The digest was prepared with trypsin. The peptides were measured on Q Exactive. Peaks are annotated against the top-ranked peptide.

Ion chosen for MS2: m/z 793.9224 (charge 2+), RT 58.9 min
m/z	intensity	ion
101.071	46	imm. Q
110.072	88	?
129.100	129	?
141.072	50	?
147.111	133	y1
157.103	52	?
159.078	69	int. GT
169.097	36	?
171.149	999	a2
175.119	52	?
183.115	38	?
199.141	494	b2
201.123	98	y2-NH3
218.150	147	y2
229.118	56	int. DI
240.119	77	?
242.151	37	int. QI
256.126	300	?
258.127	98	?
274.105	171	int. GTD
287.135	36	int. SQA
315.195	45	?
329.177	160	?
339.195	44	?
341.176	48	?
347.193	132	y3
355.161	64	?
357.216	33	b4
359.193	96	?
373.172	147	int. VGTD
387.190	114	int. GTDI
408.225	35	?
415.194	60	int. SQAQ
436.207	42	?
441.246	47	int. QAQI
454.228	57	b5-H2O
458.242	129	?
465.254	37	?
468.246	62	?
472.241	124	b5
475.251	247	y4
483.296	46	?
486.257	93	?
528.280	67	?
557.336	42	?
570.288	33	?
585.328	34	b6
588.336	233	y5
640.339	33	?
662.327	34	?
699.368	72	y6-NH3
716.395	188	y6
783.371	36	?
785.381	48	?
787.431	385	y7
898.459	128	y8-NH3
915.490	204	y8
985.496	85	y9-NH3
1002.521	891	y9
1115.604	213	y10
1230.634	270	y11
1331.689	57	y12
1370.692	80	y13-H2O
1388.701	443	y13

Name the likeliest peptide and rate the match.
#1 VVGTDISQAQIQEAK (99%)

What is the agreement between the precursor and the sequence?
The mass error is -0.6 ppm, as the calculated m/z is 793.9229.

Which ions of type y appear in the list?
y1, y2, y3, y4, y5, y6, y7, y8, y9, y10, y11, y12 and y13.

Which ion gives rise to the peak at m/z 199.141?
m/z 199.141 is assigned as b2, that is, the first 2 residues (VV), charge 1+.

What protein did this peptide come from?
Methyltransferase type 11 domain-containing protein (LOC424014, A0A8V0YKG3), residues 66 to 80.